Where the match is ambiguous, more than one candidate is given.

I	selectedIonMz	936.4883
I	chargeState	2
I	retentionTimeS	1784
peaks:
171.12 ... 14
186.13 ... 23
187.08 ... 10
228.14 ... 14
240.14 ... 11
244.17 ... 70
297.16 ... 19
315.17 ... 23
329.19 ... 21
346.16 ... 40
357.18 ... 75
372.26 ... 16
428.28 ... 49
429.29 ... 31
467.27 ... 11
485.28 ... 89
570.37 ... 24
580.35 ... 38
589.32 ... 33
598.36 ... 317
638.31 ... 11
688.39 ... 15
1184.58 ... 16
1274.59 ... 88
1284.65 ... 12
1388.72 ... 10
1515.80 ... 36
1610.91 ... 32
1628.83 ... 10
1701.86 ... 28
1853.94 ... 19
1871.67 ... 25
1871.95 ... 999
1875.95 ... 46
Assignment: AVGEKLPEC[Carbamidomethyl]EAVC[Carbamidomethyl]GKPK
Posterior probability: 0.99
Chemical formula: C79H134N22O26S2 | Precursor mass error: +18.1 ppm | Intensity explained: 89% | Bond coverage: 10 of 16 | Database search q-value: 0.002 | Order taken from the database: A1-V2, P7-A11, P16-K17
Peak identities: 1871.95 -> precursor; 598.36 -> b6; 485.28 -> b5; 1274.59 -> y11; 357.18 -> b4; 244.17 -> y2; 346.16 -> internal C[Carbamidomethyl]GK; 580.35 -> b6-H2O; 1515.80 -> y13; 589.32 -> y5; 429.29 -> y4; 1701.86 -> y15; 570.37 -> a6; 315.17 -> internal GEK; 329.19 -> a4; 297.16 -> internal GEK-H2O; 372.26 -> y3; 1184.58 -> b11; 688.39 -> y6; 171.12 -> b2; 228.14 -> b3; 467.27 -> b5-H2O; 1628.83 -> b15

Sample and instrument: The biological material was derived from Canis lupus familiaris. Sample conditions: material: blood plasma (pooled within group); health: diabetes mellitus; time: day 0; method: nano-LC C18, positive mode, Q-TOF compact, label-free. Peptides were produced with trypsin as the protease.